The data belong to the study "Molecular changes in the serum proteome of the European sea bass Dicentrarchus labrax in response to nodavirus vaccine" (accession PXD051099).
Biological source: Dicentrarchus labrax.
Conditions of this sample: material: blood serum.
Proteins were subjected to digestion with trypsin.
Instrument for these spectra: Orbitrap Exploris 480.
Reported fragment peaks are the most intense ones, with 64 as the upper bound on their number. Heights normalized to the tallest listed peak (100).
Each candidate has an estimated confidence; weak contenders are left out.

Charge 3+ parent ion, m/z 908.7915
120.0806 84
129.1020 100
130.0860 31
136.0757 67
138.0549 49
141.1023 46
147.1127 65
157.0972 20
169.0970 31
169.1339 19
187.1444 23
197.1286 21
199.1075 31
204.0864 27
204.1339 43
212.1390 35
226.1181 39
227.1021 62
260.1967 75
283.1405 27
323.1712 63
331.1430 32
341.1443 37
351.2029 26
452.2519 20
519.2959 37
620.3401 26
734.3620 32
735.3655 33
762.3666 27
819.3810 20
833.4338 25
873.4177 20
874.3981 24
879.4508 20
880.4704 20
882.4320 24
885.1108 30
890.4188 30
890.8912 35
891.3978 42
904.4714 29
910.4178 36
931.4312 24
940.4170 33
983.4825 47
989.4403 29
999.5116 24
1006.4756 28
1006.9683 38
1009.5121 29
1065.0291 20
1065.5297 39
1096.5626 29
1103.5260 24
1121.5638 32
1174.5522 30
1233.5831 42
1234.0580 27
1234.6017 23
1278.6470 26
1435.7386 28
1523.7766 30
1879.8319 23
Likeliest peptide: APGQELMFDLVASNNKEEVSLTFGK
Chance of being right: 99%
Modifications: none | Calculated monoisotopic mass: 2723.3476 Da | Protein: Sex hormone-binding globulin (shbg, Q5MNV9) | Location: 266-290 | Organism: Dicentrarchus labrax | Measured neutral mass: 2723.353 Da | Order not fixed by the main ion series: Q4-E5, L10-V11, A12-K16, E18-L21
Matched peaks: 147.1127 is y1, 204.1339 is y2, 351.2029 is y3, 452.2519 is y4, 880.4704 is y8, 1009.5121 is y9, 1523.7766 is y14, 999.5116 is y18^2, 1065.0291 is y19^2, 1121.5638 is y20^2, 1278.6470 is y23^2, 885.1108 is y24^3, 169.0970 is b2, 226.1181 is b3, 874.3981 is b8, 989.4403 is b9, 129.1020 is y1-H2O, 130.0860 is y1-NH3, 141.1023 is a2, 283.1405 is int(PGQ), 120.0806 is imm. F, 1065.5297 is y19^2+i